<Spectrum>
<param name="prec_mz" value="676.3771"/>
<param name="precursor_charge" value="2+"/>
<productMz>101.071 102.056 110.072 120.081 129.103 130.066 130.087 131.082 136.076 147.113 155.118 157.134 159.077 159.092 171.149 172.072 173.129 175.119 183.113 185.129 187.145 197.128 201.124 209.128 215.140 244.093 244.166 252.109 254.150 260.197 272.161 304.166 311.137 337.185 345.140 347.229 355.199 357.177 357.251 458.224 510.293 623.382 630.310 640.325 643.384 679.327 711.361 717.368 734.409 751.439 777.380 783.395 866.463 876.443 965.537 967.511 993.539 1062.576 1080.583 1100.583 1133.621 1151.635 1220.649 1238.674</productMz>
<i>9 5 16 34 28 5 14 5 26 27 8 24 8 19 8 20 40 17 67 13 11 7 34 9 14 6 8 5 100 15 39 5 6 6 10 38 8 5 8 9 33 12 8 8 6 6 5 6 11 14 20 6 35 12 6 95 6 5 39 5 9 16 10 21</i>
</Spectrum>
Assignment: LSALTDQLYSLK
Estimated confidence: firm, 99%
Modifications: none | Formula: C61H102N14O20 | Calculated mass: 1350.7395 Da | Intensity explained: 73% | Bond coverage: 11 of 11 | Protein match: CUE domain-containing protein (SMACR_05896, A0A8S8ZTY3) | Residues: 233-244 | Order taken from the database: none
Annotated peaks: 147.11 is y1+; 260.20 is y2+; 347.23 is y3+; 510.29 is y4+; 623.38 is y5+; 751.44 is y6+; 866.46 is y7+; 967.51 is y8+; 1151.64 is y10+; 1238.67 is y11+; 201.12 is b2+; 272.16 is b3+; 129.10 is y1-H2O+; 130.09 is y1-NH3+; 734.41 is y6-NH3+; 1062.58 is y9-H2O+; 1133.62 is y10-H2O+; 1220.65 is y11-H2O+; 183.11 is b2-H2O+; 254.15 is b3-H2O+; 711.36 is b7-H2O+; 173.13 is a2+; 244.17 is a3+; 131.08 is int(SA-CO); 157.13 is int(AL-CO); 159.08 is int(SA); 185.13 is int(AL); 187.15 is int(LT-CO); 197.13 is int(LT-H2O); 215.14 is int(LT); 244.09 is int(DQ); 345.14 is int(TDQ); 357.18 is int(DQL); 458.22 is int(LTDQ); 101.07 is Imm-Q; 136.08 is Imm-Y

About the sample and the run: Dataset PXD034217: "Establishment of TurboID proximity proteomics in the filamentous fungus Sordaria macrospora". The sample under study is from Sordaria macrospora. The sample: material: mycelium; medium: Sordaria Westergaard's medium with 50 nM biotin and 40 mg/L arginine; time: 4 days growth; treatment: biotin boost 10 µM, 30 min; extract: biotin affinity purification (Strep-Tactin). The proteins underwent trypsin digestion. Data were collected on Q Exactive HF. Fragments with a clear isotope pattern were recalculated as singly charged ions.